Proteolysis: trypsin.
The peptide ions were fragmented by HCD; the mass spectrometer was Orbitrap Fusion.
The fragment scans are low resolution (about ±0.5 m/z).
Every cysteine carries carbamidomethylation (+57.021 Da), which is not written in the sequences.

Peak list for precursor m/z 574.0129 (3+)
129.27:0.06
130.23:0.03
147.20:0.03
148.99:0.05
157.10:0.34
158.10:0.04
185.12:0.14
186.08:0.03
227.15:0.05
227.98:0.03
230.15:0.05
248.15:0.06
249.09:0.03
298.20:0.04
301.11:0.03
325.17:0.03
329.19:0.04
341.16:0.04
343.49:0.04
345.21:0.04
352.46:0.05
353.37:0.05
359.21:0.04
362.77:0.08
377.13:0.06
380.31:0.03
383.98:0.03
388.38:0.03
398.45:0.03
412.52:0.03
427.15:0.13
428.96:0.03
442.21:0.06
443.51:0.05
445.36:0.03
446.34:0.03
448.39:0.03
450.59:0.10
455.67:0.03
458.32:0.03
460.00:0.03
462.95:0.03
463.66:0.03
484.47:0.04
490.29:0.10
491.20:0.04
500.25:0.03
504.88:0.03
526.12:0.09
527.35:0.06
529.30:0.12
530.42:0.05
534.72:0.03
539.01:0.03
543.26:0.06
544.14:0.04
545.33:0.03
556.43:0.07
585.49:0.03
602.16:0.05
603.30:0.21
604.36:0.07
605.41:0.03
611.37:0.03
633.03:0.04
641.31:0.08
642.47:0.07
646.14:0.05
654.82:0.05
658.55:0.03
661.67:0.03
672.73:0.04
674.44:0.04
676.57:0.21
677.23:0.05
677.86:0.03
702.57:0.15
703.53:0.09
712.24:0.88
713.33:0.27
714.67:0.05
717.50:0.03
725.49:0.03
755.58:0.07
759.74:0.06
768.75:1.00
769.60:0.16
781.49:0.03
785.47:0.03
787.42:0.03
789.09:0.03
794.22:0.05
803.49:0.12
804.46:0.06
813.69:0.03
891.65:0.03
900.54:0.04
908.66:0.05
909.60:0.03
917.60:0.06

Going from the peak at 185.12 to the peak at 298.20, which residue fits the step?
The difference is 113.08, which corresponds to leucine or isoleucine (L/I), residue mass 113.08.

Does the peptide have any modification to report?
Negative.

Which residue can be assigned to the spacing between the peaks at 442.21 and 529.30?
The gap equals 87.09 and corresponds to serine (S), which has a residue mass of 87.03.

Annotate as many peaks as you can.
{"329.19": "y3", "442.21": "y4", "529.30": "y5", "641.31": "y12++", "676.57": "y13++", "712.24": "y14++", "768.75": "y15++", "185.12": "b2", "298.20": "b3", "908.66": "b9", "157.10": "a2 or y1-H2O", "530.42": "y5 M+1", "909.60": "b9 M+1"}

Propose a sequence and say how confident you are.
* ALIAARPNTVALSLGPR (prob. 0.99)